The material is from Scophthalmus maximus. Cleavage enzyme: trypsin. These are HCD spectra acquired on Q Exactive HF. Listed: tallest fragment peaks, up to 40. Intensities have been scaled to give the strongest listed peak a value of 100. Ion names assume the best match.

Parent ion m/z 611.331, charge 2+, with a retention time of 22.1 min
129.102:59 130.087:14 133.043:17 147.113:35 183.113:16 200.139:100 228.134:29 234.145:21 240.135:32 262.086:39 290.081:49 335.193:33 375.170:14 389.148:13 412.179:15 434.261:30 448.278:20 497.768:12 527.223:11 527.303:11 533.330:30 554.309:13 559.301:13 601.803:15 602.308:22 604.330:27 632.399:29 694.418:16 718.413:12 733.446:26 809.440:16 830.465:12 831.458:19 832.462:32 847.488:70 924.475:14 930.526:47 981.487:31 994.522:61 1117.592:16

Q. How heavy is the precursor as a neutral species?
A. Applying (m/z − 1.00728) × 2 yields 1220.647 Da.

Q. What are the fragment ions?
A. 147.113 y1, 434.261 y4, 533.330 y5, 632.399 y6, 733.446 y7, 847.488 y8, 994.522 y9, 497.768 y9^2, 554.309 y10^2, 228.134 b2, 375.170 b3, 129.102 y1-18, 130.087 y1-17, 830.465 y8-17, 930.526 y9-64, 200.139 a2, 262.086 M(ox)N internal

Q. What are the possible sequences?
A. NLM(ox)NTVVSTVK (confident, 99%)